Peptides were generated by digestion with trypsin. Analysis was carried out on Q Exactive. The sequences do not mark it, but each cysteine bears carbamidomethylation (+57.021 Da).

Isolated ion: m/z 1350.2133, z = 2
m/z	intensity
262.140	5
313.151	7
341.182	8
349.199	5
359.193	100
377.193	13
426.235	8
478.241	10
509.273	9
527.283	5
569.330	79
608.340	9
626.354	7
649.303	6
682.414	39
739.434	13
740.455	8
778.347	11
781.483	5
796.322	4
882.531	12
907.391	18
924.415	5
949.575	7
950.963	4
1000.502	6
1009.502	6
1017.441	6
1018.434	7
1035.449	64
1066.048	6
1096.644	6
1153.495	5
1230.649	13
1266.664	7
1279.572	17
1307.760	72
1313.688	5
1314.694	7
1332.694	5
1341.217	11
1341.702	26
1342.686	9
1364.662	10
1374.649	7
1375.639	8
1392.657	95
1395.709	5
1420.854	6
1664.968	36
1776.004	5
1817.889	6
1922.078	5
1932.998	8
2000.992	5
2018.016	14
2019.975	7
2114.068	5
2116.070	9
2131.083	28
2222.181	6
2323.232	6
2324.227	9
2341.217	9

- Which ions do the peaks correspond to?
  {"y2": 262.140, "y3": 359.193, "y5": 569.330, "y6": 682.414, "y7": 781.483, "y8": 882.531, "y12": 1307.760, "y13": 1420.854, "y15": 1664.968, "y17": 1922.078, "y20": 2222.181, "y21": 2323.232, "y22^2+": 1230.649, "y24^2+": 1314.694, "b4": 377.193, "b5": 478.241, "b7": 649.303, "b8": 778.347, "b9": 907.391, "b10": 1035.449, "b12": 1279.572, "b13": 1392.657, "b17": 1817.889, "b19": 2018.016, "b19^2+": 1009.502, "b20": 2131.083, "b20^2+": 1066.048, "b22": 2341.217, "y3-18": 341.182, "y16-17": 1776.004, "b10-18": 1017.441, "b10-17": 1018.434, "b13-18": 1374.649, "b13-17": 1375.639, "b18-18^2+": 950.963, "b19-17": 2000.992, "b19-18^2+": 1000.502, "b20-17": 2114.068, "a4": 349.199, "a13": 1364.662, "precursor-18^2+": 1341.217, "precursor-17^2+": 1341.702, "int PSQ": 313.151, "int IPSQ": 426.235, "int PSQIT": 527.283, "int PSQITV": 626.354, "y21 M+1": 2324.227}

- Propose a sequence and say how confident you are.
  APAHTGNEEQPFIPSQITVLPIPDK 99%

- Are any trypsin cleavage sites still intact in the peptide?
  No, none.